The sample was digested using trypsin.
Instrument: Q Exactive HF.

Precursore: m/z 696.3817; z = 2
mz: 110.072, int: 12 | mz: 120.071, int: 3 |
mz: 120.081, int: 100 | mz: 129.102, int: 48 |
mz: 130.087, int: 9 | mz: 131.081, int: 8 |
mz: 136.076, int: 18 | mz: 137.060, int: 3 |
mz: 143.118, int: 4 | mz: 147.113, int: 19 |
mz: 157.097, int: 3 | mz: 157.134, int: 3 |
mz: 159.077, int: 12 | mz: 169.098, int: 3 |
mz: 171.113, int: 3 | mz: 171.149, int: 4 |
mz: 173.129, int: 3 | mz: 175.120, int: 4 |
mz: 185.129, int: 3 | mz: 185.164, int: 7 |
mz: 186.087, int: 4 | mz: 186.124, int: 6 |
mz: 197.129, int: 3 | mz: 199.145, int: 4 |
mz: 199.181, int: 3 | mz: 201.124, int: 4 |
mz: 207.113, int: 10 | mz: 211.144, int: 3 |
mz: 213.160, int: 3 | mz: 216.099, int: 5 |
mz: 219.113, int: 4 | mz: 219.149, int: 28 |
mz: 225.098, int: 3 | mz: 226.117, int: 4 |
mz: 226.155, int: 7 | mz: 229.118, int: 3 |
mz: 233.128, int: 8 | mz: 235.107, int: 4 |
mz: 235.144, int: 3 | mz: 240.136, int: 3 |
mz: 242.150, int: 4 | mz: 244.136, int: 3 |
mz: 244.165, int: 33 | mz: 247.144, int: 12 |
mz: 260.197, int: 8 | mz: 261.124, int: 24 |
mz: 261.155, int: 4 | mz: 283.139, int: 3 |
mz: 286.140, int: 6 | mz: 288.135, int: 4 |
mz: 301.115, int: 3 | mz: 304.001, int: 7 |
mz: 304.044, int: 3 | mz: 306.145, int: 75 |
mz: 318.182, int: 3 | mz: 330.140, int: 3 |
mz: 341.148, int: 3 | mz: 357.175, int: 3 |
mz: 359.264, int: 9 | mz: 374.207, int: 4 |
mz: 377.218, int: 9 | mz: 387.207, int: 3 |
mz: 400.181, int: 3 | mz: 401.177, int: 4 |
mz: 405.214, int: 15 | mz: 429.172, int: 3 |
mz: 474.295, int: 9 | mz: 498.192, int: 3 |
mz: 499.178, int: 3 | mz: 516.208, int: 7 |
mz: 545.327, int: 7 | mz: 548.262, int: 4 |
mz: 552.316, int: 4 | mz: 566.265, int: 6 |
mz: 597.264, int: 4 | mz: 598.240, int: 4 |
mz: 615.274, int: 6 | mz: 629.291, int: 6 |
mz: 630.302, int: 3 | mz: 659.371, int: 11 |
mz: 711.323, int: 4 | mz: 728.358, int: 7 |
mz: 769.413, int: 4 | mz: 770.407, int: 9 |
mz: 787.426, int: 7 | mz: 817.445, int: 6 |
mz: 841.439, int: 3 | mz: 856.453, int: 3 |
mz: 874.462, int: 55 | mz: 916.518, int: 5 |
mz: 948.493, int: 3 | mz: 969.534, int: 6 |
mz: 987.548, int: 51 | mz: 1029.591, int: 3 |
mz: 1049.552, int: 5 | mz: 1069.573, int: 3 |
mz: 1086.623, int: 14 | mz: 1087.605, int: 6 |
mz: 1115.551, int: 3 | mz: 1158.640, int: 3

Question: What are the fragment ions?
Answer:
mz,ion
120.08,imm F
129.10,y1-H2O
130.09,y1-NH3
131.08,a2
147.11,y1
159.08,b2
173.13,int LS-CO
185.16,int VL-CO
186.09,int NA
201.12,int LS
213.16,int VL
216.10,int SQ
219.11,int AF
219.15,int FV-CO
247.14,int FV
260.20,y2
286.14,int ADV
288.14,b3-H2O
301.12,int NAD
306.15,b3
318.18,int AFV
330.14,int SQN
359.26,y3
377.22,a4
387.21,b4-H2O
400.18,int NADV
401.18,int SQNA
405.21,b4
429.17,int QNAD
474.30,y4
545.33,y5
659.37,y6
769.41,y7-H2O
770.41,y7-NH3
787.43,y7
856.45,y8-H2O
874.46,y8
969.53,y9-H2O
987.55,y9
1086.62,y10

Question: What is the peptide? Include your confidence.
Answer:
1. SAFVLSQNADVLK (99%)

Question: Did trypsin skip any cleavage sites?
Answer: Zero.